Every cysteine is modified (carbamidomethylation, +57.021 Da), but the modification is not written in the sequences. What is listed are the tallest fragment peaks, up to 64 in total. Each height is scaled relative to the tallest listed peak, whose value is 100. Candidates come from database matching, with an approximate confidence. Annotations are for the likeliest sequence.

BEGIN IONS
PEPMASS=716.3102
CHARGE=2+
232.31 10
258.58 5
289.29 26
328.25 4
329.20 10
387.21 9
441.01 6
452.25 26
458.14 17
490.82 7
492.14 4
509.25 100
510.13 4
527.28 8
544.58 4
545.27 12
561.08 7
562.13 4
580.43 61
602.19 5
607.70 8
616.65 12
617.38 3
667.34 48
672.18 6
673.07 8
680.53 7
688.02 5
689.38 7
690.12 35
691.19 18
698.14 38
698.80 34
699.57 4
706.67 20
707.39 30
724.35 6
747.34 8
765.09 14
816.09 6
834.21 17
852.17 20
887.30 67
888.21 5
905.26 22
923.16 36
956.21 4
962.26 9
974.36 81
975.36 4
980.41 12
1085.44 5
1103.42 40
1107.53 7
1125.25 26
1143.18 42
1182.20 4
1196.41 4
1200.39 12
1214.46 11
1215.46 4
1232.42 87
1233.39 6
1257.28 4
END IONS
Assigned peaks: 232.31 [y2], 289.29 [y3], 452.25 [y4], 509.25 [y5], 580.43 [y6], 667.34 [y7], 724.35 [y8], 887.30 [y9], 974.36 [y10], 1103.42 [y11], 1232.42 [y12], 616.65 [y12(2+)], 329.20 [b3], 458.14 [b4], 545.27 [b5], 765.09 [b7], 852.17 [b8], 923.16 [b9], 980.41 [b10], 1143.18 [b11], 1200.39 [b12], 1257.28 [b13], 492.14 [y5-NH3], 1085.44 [y11-H2O], 1214.46 [y12-H2O], 607.70 [y12-H2O(2+)], 441.01 [b4-NH3], 527.28 [b5-H2O], 690.12 [b6-H2O], 747.34 [b7-H2O], 834.21 [b8-H2O], 905.26 [b9-H2O], 962.26 [b10-H2O], 1125.25 [b11-H2O], 707.39 [precursor-H2O(2+)], 510.13 [y5 M+1], 888.21 [y9 M+1], 975.36 [y10 M+1], 1233.39 [y12 M+1]
Proposed sequence: AQEESYGSAGYGGR
Confidence: secure, 99%
Other possibilities: none close
Theoretical neutral mass: 1430.6062 Da | Precursor error: -0.3 ppm | Explained intensity: 81% | Cleavages seen: 12 of 13 | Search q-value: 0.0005 | Protein match: Os06g0232000 protein (P0479H10.4-1, A3B9Y4) | Protein positions: 260-273 | Taxon: Oryza sativa | Precursor neutral mass: 1430.606 Da

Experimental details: Sample: Oryza sativa. Shotgun proteogenomics of undifferentiated cultured rice cells to build a proteome database that maps peptides to the rice genome and finds novel gene features. Tryptic digests were analysed unfractionated or after strong cation exchange or isoelectric focusing fractionation. Experimental condition: material: undifferentiated cultured cells; extract: tryptic digest; fraction: SCX fraction 1. The peptides result from digestion with trypsin. What were the spectra measured on? LTQ Orbitrap. MS2 resolution: low (0.5 m/z tolerance).